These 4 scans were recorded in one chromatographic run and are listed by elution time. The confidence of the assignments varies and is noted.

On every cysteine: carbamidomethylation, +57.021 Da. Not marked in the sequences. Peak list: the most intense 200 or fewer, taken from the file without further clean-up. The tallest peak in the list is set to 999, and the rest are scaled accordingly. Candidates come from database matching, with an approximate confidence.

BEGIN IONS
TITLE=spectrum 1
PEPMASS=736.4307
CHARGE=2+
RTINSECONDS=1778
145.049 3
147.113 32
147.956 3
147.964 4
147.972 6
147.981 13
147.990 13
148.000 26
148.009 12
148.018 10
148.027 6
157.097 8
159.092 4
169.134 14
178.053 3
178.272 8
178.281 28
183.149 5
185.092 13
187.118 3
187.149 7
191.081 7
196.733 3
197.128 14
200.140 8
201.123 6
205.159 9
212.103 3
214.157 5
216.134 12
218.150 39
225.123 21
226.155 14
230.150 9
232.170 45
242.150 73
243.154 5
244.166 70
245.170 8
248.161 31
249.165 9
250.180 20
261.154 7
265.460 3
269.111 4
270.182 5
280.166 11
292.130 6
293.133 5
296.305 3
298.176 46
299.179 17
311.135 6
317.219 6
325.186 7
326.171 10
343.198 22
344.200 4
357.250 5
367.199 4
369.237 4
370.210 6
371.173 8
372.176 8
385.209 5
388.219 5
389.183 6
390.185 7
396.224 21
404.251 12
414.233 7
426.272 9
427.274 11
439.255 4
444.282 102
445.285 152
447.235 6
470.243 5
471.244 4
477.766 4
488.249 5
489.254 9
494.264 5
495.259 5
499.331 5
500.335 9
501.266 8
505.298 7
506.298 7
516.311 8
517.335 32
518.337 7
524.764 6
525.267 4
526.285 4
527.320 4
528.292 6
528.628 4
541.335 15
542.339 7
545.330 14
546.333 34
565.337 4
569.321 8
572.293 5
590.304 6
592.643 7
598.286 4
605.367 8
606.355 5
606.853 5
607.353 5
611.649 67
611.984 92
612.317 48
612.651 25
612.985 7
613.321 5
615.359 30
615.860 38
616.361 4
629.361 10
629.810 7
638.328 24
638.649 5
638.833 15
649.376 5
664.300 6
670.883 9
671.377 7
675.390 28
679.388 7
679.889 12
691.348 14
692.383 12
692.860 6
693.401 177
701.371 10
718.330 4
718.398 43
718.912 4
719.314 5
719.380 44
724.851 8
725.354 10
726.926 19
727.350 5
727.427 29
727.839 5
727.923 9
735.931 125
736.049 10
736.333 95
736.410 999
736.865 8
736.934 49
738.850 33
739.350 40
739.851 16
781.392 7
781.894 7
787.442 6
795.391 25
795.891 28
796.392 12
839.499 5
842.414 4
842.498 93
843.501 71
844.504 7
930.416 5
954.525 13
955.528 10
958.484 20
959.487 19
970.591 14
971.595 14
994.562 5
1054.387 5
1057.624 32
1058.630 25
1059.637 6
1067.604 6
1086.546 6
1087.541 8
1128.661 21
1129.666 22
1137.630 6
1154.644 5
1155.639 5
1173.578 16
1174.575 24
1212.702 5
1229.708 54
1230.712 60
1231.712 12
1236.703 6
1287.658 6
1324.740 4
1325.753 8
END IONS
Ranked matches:
- LQTASKPIDLSVAK with an M+1 precursor, near certain, 99%
Measured neutral mass: 1470.847 Da (M+1 peak) | Order not fixed by the main ion series: P7-I8
Assignments:
precursor²⁺: 735.93
y8: 842.50
b2: 242.15
y8+i: 843.50
y12+i: 1230.71
y12: 1229.71
y2: 218.15
y12²⁺+i: 615.86
y10: 1057.62
y1: 147.11
y5: 517.34
y12²⁺: 615.36
precursor-H2O²⁺+i: 727.43
y10+i: 1058.63
b3: 343.20
y11+i: 1129.67
b4-H2O: 396.22
y11: 1128.66
b2-NH3: 225.12
precursor-H2O²⁺: 726.93
y9: 970.59
y9+i: 971.60
b9: 954.53
y12+2i: 1231.71
y13²⁺+i: 679.89
y4: 404.25
b9+i: 955.53
b3-NH3: 326.17
b6: 629.36
precursor-H2O²⁺+2i: 727.92
SKPI internal: 426.27
b5: 501.27
y2-H2O: 200.14
b13+i: 1325.75
b4: 414.23
y8+2i: 844.50
b3-H2O: 325.19
y13²⁺: 679.39
y5+i: 518.34
y3: 317.22
y2-NH3: 201.12
b10: 1067.60
y10+2i: 1059.64
a2: 214.16
b11: 1154.64
y12-H2O²⁺+i: 606.85
TASK internal: 388.22
b11+i: 1155.64
b8: 839.50
y12-H2O²⁺+2i: 607.35
y12-H2O²⁺: 606.36
b2+i: 243.15
b13: 1324.74
PIDL internal: 439.26
y12²⁺+2i: 616.36
PIDLS internal: 526.29
b9²⁺: 477.77
b3+i: 344.20

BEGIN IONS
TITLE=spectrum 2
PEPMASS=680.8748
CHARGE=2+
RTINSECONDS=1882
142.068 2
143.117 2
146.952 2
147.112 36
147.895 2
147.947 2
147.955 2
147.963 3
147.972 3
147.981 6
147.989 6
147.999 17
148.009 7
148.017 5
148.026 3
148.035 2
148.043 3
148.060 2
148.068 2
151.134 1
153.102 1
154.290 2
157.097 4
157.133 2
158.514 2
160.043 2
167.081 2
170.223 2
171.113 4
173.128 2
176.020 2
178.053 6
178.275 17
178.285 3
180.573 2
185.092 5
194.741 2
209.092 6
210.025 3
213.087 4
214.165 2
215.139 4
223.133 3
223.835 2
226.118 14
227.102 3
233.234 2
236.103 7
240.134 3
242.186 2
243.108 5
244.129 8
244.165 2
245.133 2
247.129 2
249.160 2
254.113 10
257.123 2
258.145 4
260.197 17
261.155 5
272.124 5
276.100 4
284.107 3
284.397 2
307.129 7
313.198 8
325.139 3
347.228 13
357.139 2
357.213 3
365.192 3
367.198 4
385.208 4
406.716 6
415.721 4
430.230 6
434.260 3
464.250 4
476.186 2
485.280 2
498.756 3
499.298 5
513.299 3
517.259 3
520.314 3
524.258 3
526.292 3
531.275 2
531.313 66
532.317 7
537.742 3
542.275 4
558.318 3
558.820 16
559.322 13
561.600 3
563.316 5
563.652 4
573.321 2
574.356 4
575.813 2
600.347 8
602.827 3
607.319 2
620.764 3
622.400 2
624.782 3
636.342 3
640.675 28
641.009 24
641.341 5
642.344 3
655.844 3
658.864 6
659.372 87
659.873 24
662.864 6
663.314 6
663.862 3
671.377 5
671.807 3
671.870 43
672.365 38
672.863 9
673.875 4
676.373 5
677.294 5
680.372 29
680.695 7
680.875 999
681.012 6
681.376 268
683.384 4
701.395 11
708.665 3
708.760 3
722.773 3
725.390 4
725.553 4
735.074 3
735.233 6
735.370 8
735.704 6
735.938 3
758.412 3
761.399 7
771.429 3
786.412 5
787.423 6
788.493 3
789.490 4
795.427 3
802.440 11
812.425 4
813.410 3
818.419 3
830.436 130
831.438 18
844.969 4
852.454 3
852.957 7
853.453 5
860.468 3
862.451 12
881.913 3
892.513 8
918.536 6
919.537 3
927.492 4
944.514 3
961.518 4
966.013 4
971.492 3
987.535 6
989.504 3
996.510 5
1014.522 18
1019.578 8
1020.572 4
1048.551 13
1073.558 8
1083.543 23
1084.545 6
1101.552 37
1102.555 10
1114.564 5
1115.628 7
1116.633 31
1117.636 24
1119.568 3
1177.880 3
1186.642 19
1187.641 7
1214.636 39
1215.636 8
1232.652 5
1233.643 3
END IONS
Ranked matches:
- [Carbamyl]-LRSVTTEPSSLK, likely, 80%
Measured neutral mass: 1359.735 Da
Assignments:
precursor²⁺: 680.88
precursor²⁺+i: 681.38
b7: 830.44
y5: 531.31
precursor-H2O²⁺: 671.87
b11: 1214.64
b10: 1101.55
y1: 147.11
b10-H2O: 1083.54
y11-H2O: 1186.64
b9: 1014.52
b7+i: 831.44
y2: 260.20
y10: 1048.55
y3: 347.23
y8: 862.45
a7: 802.44
b6: 701.40
PSS-H2O internal: 254.11
b10+i: 1102.56
b11+i: 1215.64
b5: 600.35
a10: 1073.56
b2: 313.20
y7: 761.40
y5+i: 532.32
y11-H2O+i: 1187.64
EP-H2O internal: 209.09
b7-H2O²⁺: 406.72
b10-H2O+i: 1084.55
b9-H2O: 996.51
PSS internal: 272.12
b4: 499.30
PS internal: 185.09
PSSL internal: 385.21
b10-H2O²⁺: 542.28
b8: 927.49
b7²⁺: 415.72
b1: 157.10
b6-H2O: 683.38
y9: 961.52
b7-H2O: 812.43
b8²⁺: 464.25
y11²⁺: 602.83
EP internal: 227.10
y5-H2O: 513.30
b7-NH3: 813.41
b9-H2O²⁺: 498.76
y4: 434.26
PS-H2O internal: 167.08
y2-H2O: 242.19

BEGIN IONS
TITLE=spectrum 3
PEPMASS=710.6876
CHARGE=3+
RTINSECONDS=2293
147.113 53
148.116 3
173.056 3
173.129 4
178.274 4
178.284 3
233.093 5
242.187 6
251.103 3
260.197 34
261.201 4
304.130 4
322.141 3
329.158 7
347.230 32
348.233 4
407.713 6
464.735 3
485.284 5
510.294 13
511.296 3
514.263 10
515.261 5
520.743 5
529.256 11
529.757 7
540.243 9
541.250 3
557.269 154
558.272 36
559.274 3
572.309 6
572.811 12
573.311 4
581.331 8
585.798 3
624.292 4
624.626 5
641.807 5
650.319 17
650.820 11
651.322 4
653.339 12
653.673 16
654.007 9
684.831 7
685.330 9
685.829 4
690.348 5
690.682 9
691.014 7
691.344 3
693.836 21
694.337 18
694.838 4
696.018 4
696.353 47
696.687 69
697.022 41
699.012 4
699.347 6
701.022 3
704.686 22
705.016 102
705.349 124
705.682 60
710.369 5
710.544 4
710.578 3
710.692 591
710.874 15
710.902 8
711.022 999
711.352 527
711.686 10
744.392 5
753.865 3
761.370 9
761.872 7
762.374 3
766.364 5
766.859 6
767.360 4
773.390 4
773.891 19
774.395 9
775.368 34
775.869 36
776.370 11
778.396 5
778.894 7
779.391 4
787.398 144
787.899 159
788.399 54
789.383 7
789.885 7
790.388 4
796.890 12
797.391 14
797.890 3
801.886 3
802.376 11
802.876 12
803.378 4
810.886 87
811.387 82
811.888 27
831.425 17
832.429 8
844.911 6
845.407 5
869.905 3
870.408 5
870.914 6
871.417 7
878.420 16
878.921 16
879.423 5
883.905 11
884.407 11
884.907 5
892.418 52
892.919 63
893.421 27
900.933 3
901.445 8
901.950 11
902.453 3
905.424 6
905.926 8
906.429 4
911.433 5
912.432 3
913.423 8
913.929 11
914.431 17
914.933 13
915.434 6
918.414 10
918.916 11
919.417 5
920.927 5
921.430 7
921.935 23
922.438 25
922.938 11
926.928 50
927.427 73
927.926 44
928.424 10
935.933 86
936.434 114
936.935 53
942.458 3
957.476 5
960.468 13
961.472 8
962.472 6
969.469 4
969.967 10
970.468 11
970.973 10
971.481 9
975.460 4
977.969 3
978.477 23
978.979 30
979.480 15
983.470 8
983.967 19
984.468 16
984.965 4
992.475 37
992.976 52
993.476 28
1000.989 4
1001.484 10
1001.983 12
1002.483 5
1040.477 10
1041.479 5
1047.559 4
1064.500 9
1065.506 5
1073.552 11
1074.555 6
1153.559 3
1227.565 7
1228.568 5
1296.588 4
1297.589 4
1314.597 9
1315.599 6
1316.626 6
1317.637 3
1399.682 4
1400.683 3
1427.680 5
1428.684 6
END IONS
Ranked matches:
- [Carbamyl]-ERIDTRNELESYAYSLK, toss-up, 60%
Measured neutral mass: 2129.041 Da
Assignments:
precursor³⁺+i: 711.02
precursor³⁺: 710.69
precursor³⁺+2i: 711.35
y13²⁺+i: 787.90
b4: 557.27
y13²⁺: 787.40
precursor-NH3³⁺+i: 705.35
b15²⁺+i: 936.43
precursor-NH3³⁺: 705.02
b13²⁺: 810.89
b15²⁺: 935.93
b13²⁺+i: 811.39
b15-NH3²⁺: 927.43
b14²⁺+i: 892.92
precursor-NH3³⁺+2i: 705.68
y13²⁺+2i: 788.40
b15²⁺+2i: 936.94
y1: 147.11
b14²⁺: 892.42
b16²⁺+i: 992.98
b15-H2O²⁺: 926.93
b15-NH3²⁺+i: 927.93
b16²⁺: 992.48
b4+i: 558.27
b12²⁺+i: 775.87
b12²⁺: 775.37
y2: 260.20
y3: 347.23
b16²⁺+2i: 993.48
b13²⁺+2i: 811.89
b14²⁺+2i: 893.42
precursor-H2O³⁺: 704.69
b11²⁺: 693.84
b16-NH3²⁺: 983.97
b11²⁺+i: 694.34
b10²⁺: 650.32
y7: 831.43
y16³⁺+i: 653.67
b16-NH3²⁺+i: 984.47
b6-NH3: 797.39
y4: 510.29
y8: 960.47
b13-NH3²⁺+i: 802.88
y16³⁺: 653.34
b10²⁺+i: 650.82
y9: 1073.55
b14-NH3²⁺: 883.91
b8²⁺: 529.26
y15²⁺+i: 901.95
b13-NH3²⁺: 802.38
b14-NH3²⁺+i: 884.41
b12²⁺+2i: 776.37
precursor³⁺+3i: 711.69
b8-NH3: 1040.48
b15-NH3²⁺+2i: 928.42
b4-NH3: 540.24
y16³⁺+2i: 654.01
b11-H2O²⁺+i: 685.33
y15²⁺: 901.45
y5: 581.33
b16-H2O²⁺: 983.47
y7+i: 832.43
y8+i: 961.47
b8²⁺+i: 529.76
b2: 329.16
y13-H2O²⁺+i: 778.89
b11-H2O²⁺: 684.83
b12-NH3²⁺: 766.86
y9+i: 1074.56
y2-H2O: 242.19
y8+2i: 962.47
b6²⁺: 407.71
y14²⁺: 844.91
y14²⁺+i: 845.41
b12-H2O²⁺: 766.36
b14-NH3²⁺+2i: 884.91
b8-NH3²⁺: 520.74
y6: 744.39
b10-NH3²⁺: 641.81
y13-H2O²⁺: 778.40
SY-H2O internal: 233.09
b8-NH3+i: 1041.48
b7-NH3: 911.43
SYA-H2O internal: 304.13
b12-NH3²⁺+i: 767.36
b16-NH3²⁺+2i: 984.97
b13-NH3²⁺+2i: 803.38
y3+i: 348.23
b11-H2O²⁺+2i: 685.83
y2+i: 261.20
y13-H2O²⁺+2i: 779.39
b10²⁺+2i: 651.32
b11²⁺+2i: 694.84
b4+2i: 559.27
SY internal: 251.10
y15²⁺+2i: 902.45
b1: 173.06
b4-NH3+i: 541.25
b9²⁺: 585.80
y4+i: 511.30
b13-H2O²⁺: 801.89
SYA internal: 322.14
b7-NH3+i: 912.43
y1+i: 148.12
b7²⁺: 464.74
y8-H2O: 942.46
b9-NH3: 1153.56

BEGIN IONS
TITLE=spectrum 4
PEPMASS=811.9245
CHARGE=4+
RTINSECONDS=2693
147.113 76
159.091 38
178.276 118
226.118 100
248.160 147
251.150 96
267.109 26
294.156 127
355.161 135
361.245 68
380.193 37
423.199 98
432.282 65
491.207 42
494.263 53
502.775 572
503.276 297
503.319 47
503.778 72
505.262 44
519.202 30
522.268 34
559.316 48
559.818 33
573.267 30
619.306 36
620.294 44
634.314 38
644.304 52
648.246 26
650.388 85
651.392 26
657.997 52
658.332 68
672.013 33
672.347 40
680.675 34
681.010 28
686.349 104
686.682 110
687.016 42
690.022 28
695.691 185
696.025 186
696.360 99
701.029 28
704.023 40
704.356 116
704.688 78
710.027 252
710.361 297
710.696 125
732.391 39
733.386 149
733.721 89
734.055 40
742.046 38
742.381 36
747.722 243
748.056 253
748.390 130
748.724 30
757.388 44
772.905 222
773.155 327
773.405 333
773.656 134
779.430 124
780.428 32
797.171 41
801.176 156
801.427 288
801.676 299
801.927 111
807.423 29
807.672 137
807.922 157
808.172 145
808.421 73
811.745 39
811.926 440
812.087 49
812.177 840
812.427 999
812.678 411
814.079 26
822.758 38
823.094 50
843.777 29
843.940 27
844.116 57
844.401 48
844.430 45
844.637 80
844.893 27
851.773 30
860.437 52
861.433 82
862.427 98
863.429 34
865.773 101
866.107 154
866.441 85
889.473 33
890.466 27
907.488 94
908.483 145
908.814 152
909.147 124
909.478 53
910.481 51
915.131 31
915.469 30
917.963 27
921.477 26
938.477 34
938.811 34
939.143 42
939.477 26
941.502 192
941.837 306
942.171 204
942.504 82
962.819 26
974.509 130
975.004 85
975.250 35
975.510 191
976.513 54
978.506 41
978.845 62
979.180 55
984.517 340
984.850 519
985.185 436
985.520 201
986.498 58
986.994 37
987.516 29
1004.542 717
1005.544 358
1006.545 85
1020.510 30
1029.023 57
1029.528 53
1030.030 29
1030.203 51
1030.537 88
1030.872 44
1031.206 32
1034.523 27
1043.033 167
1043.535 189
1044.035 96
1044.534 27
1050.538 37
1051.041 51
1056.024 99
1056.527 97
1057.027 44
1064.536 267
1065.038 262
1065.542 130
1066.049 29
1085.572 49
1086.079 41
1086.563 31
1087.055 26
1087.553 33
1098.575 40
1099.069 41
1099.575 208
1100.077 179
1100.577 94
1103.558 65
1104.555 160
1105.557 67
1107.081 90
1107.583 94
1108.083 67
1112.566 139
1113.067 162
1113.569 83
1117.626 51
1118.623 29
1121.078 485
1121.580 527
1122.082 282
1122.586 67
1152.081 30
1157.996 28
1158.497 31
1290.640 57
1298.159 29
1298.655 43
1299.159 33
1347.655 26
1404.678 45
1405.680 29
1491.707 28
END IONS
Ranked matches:
- [Carbamyl]-LHEVGHERDSLQRQLNTALPQEFAALTK, likely, 75%
Measured neutral mass: 3243.669 Da
Assignments:
precursor⁴⁺+2i: 812.43
precursor⁴⁺+i: 812.18
y9: 1004.54
y9²⁺: 502.78
b19²⁺+i: 1121.58
y26³⁺+i: 984.85
b19²⁺: 1121.08
precursor⁴⁺: 811.93
y26³⁺+2i: 985.19
precursor⁴⁺+3i: 812.68
y9+i: 1005.54
y26³⁺: 984.52
y27⁴⁺+2i: 773.41
y27⁴⁺+i: 773.16
y25³⁺+i: 941.84
y9²⁺+i: 503.28
b18³⁺+i: 710.36
b19²⁺+2i: 1122.08
b18²⁺: 1064.54
b18²⁺+i: 1065.04
b19³⁺+i: 748.06
b18³⁺: 710.03
b19³⁺: 747.72
y27⁴⁺: 772.91
y25³⁺+2i: 942.17
y26³⁺+3i: 985.52
y25³⁺: 941.50
b19-NH3²⁺+i: 1113.07
precursor-NH3⁴⁺+i: 807.92
b22³⁺+i: 866.11
y24³⁺+i: 908.81
y2: 248.16
y24³⁺: 908.48
precursor-NH3⁴⁺+2i: 808.17
b19-NH3²⁺: 1112.57
precursor-NH3⁴⁺: 807.67
PQE internal: 355.16
y27⁴⁺+3i: 773.66
b18²⁺+2i: 1065.54
b19³⁺+2i: 748.39
b2: 294.16
b18³⁺+2i: 710.70
y7: 779.43
y24³⁺+2i: 909.15
b17³⁺+i: 686.68
b17³⁺: 686.35
b22³⁺: 865.77
PQ internal: 226.12
b18-NH3²⁺: 1056.02
b3: 423.20
b18-NH3²⁺+i: 1056.53
y8: 907.49
y27³⁺+i: 1030.54
y6: 650.39
y9+2i: 1006.55
b22³⁺+2i: 866.44
b19-NH3²⁺+2i: 1113.57
y25³⁺+3i: 942.50
y1: 147.11
precursor-NH3⁴⁺+3i: 808.42
y9²⁺+2i: 503.78
y3: 361.25
b19²⁺+3i: 1122.59
y4: 432.28
b17²⁺: 1029.02
y24³⁺+3i: 909.48
y9-NH3²⁺: 494.26
b17²⁺+i: 1029.53
PQEFAA internal: 644.30
y27³⁺: 1030.20
y10: 1117.63
b21³⁺+i: 823.09
y10²⁺: 559.32
y5: 503.32
b18-NH3²⁺+2i: 1057.03
y27³⁺+2i: 1030.87
b22²⁺+i: 1298.66
b17³⁺+2i: 687.02
b24³⁺+2i: 939.14
b21³⁺: 822.76
b4: 522.27
b24³⁺: 938.48
b24³⁺+i: 938.81
b22²⁺+2i: 1299.16
y23³⁺: 889.47
y10²⁺+i: 559.82
y7+i: 780.43
y27³⁺+3i: 1031.21
b17-NH3²⁺: 1020.51
PQEFA internal: 573.27
b19³⁺+3i: 748.72
b18²⁺+3i: 1066.05
y10+i: 1118.62
precursor-H2O⁴⁺: 807.42
b22²⁺: 1298.16
y9-NH3: 987.52
b17²⁺+2i: 1030.03
HE internal: 267.11
b24³⁺+3i: 939.48
b15²⁺: 921.48
y6+i: 651.39

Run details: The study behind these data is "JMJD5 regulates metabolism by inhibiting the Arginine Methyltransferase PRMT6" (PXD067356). Species listed for the study: Homo sapiens and Mus musculus. Sample conditions: genotype: JMJD5 catalytically dead mutant. Proteolytic enzyme: trypsin. Mass spectrometer Orbitrap Fusion Lumos, fragmentation HCD.